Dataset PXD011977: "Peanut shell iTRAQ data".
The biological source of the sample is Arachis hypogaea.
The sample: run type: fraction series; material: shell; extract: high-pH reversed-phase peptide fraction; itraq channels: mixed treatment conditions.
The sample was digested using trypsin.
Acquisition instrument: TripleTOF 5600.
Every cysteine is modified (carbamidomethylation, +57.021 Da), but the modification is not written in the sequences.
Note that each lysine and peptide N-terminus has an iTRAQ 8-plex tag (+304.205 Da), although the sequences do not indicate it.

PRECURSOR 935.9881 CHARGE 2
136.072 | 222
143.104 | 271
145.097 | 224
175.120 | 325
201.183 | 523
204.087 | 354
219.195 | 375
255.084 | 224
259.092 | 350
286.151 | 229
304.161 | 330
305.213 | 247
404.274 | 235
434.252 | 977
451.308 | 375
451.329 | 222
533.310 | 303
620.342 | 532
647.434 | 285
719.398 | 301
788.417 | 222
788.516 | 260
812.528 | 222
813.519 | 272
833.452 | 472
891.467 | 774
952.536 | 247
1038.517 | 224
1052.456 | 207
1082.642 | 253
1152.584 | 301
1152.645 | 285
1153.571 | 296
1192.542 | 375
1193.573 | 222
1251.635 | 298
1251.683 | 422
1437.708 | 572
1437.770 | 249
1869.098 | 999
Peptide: EWVNFPSSVAFQR
Assignment confidence: 99%
Also possible: -
Formula: C80[13C]7H127N22[15N]O23 | Precursor error: -3.4 ppm | Share of listed intensity explained: 37% | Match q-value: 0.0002 | Observed mass: 1869.962 Da
Annotation: 175.120 [y1], 286.151 [y2-NH3], 305.213 [tag ion], 434.252 [b1], 620.342 [b2], 719.398 [b3], 833.452 [b4], 891.467 [y8], 1038.517 [y9], 1152.584 [y10], 1251.635 [b8], 1437.708 [y12]